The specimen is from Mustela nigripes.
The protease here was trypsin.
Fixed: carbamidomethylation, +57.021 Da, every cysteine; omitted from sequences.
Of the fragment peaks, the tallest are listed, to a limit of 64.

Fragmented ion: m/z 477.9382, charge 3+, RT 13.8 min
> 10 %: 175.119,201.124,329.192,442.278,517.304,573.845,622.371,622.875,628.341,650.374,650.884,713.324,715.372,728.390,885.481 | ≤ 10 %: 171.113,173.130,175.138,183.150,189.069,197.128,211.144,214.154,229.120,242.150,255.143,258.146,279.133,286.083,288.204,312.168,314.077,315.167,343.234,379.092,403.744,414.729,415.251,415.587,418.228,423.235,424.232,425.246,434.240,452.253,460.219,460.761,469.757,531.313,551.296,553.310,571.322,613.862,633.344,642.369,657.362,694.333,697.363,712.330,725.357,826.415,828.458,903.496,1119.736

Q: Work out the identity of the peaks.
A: {"175.119": "y1 +R", "650.374": "y5", "403.744": "y6^2 +R", "460.761": "y7^2 +N", "517.304": "y8^2 +I", "573.845": "y9^2 +L", "622.371": "y10^2 +P", "415.251": "y10^3", "650.884": "y11^2 +G", "189.069": "b2 +MG", "633.344": "y5-NH3", "903.496": "y7-NH3", "452.253": "y7-NH3^2", "613.862": "y10-NH3^2", "642.369": "y11-NH3^2", "415.587": "y10^3 M+1", "622.875": "y10^2 M+1"}

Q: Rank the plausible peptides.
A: MGPLINRPHLQR - very high